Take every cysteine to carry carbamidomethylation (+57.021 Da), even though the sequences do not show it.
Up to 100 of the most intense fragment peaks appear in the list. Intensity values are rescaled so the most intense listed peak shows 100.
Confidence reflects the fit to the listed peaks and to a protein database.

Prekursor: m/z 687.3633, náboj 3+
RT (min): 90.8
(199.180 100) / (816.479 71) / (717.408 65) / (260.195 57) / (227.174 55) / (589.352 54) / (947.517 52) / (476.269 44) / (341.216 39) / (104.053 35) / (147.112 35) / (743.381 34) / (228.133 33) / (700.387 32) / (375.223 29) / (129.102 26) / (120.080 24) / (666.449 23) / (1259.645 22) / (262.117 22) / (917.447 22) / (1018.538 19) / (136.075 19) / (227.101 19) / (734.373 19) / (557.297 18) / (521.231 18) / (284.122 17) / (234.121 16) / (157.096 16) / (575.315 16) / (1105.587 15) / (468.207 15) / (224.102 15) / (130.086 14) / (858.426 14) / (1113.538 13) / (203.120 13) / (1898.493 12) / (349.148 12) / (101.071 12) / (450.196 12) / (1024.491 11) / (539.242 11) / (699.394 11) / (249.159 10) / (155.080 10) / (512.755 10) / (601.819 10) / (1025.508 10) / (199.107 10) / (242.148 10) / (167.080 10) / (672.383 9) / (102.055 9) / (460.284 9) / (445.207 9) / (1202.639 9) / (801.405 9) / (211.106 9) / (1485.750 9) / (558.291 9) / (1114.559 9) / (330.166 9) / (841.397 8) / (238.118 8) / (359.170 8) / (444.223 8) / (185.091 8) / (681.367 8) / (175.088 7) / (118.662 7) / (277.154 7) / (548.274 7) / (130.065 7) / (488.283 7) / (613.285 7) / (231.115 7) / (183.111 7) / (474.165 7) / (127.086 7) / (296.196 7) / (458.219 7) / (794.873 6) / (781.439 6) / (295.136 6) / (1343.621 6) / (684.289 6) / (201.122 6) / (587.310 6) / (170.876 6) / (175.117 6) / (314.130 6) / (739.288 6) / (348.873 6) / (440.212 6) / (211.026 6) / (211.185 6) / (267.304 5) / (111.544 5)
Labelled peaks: 147.112 [y1] | 260.195 [y2] | 375.223 [y3] | 476.269 [y4] | 589.352 [y5] | 717.408 [y6] | 816.479 [y7] | 947.517 [y8] | 1105.587 [y10] | 1202.639 [y11] | 601.819 [y11 2+] | 1259.645 [y12] | 1485.750 [y14] | 743.381 [y14 2+] | 917.447 [y17 2+] | 227.174 [b2] | 341.216 [b3] | 488.283 [b4] | 575.315 [b5] | 801.405 [b7] | 858.426 [b8] | 129.102 [y1-H2O] | 130.086 [y1-NH3] | 699.394 [y6-H2O] | 700.387 [y6-NH3] | 734.373 [y14-H2O 2+] | 558.291 [b5-NH3] | 841.397 [b8-NH3] | 199.180 [a2] | 127.086 [int(GP-CO)] | 155.080 [int(GP)] | 157.096 [int(SP-CO)] | 167.080 [int(SP-H2O)] | 185.091 [int(SP)] | 199.107 [int(PE-CO)] | 203.120 [int(MV-CO)] | 227.101 [int(PE)] | 228.133 [int(LN)] | 231.115 [int(MV)] | 234.121 [int(NF-CO)] | 242.148 [int(QI)] | 262.117 [int(NF)] | 284.122 [int(PEG)] | 314.130 [int(SPE)] | 330.166 [int(ITD)] | 349.148 [int(NFS)] | 359.170 [int(MVQ)] | 458.219 [int(QITD)] | 468.207 [int(PEGPS)] | 539.242 [int(PEGPSA)] | 101.071 [imm. Q] | 102.055 [imm. E] | 104.053 [imm. M] | 120.080 [imm. F]
Shortlist:
1. LLNFSPEGPSAMVQITDLK, very strong
Modified residues: none
Monoisotopic mass: 2059.0660 Da
Precursor error: +1.0 ppm
Matched intensity: 75%
Bonds covered: 15 of 18
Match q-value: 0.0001
Measured neutral mass: 2059.068 Da

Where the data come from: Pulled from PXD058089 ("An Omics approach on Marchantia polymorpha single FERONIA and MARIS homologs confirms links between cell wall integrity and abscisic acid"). Taxonomy: Marchantia polymorpha. The sample: run type: fraction series; material: thallus with rhizoids; pooled conditions: Tak-1, Tak-2, Mpfer-1, Mpmri-1; extract: strong cation exchange fractionation; fraction: SCX fraction 6. Digestion protease: trypsin. Acquisition: HCD on Q Exactive Plus.